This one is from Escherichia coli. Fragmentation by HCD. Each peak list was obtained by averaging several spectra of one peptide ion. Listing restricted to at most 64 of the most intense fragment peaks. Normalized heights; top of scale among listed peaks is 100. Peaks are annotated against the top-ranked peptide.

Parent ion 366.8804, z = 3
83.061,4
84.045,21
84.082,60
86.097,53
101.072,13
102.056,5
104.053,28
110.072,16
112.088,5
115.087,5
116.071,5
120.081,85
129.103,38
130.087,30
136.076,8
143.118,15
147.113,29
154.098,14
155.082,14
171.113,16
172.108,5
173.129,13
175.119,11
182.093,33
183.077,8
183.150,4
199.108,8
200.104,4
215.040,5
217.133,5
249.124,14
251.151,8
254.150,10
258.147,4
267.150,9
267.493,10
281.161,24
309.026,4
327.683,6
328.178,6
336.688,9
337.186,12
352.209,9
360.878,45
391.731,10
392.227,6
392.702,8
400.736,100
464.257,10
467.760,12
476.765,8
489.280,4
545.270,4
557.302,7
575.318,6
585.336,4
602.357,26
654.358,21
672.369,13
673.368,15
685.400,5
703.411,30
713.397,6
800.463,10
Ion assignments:
* 147.113 = y1 +K
* 489.280 = y4 +RAD
* 703.411 = y6 +TL
* 352.209 = y6^2
* 800.463 = y7 +P
* 400.736 = y7^2
* 267.493 = y7^3
* 200.104 = b2 +QA
* 476.765 = b9^2
* 129.103 = y1-H2O
* 130.087 = y1-NH3
* 585.336 = y5-NH3
* 685.400 = y6-H2O
* 391.731 = y7-H2O^2
* 392.227 = y7-NH3^2
* 182.093 = b2-H2O
* 183.077 = b2-NH3
* 281.161 = b3-H2O
* 467.760 = b9-H2O^2
* 101.072 = a1
* 172.108 = a2
* 360.878 = precursor-H2O^3
* 143.118 = int. AV-CO
* 171.113 = int. AV
* 199.108 = int. PT
* 654.358 = int. PTLRAD
* 84.045 = immonium Q-NH3
* 84.082 = immonium K-NH3
* 86.097 = immonium L/I
* 112.088 = immonium R-NH3
Likeliest peptide: QAVPTLRADK - 99%
Elemental formula: C47H83N15O15; Intensity explained: 62%; Organism: Escherichia coli; Residues whose order the peaks leave open: Q1-A2, T5-L6, R7-D9